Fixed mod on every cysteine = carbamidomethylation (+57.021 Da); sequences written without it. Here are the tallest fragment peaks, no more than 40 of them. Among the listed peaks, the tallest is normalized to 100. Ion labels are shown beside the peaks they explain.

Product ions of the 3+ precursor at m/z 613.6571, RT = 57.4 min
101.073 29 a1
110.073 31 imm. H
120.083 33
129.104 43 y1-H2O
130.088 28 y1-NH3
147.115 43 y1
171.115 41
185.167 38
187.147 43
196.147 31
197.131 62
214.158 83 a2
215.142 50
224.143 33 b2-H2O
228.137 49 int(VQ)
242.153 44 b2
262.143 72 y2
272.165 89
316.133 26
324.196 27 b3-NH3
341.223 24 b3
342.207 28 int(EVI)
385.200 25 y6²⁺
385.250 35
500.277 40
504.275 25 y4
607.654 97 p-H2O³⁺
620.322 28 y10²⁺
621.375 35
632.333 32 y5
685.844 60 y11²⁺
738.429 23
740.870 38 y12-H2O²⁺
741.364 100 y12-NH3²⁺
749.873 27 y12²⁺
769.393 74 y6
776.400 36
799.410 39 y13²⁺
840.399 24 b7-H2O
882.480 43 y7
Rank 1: QLVQMEEVIHQLEDK, probability 99%
Error: +13.6 ppm; Explained intensity: 66%; Neutral mass: 1837.949 Da; Order taken from the database: Q1-L2, E6-V8, L12-E13

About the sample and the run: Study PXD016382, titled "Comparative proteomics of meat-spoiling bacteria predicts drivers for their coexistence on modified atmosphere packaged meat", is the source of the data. Experimental condition: material: bacterial cells; medium: meat simulation medium; time: exponential growth phase. Enzyme: trypsin. MS instrument: Q Exactive HF-X | fragmentation: HCD.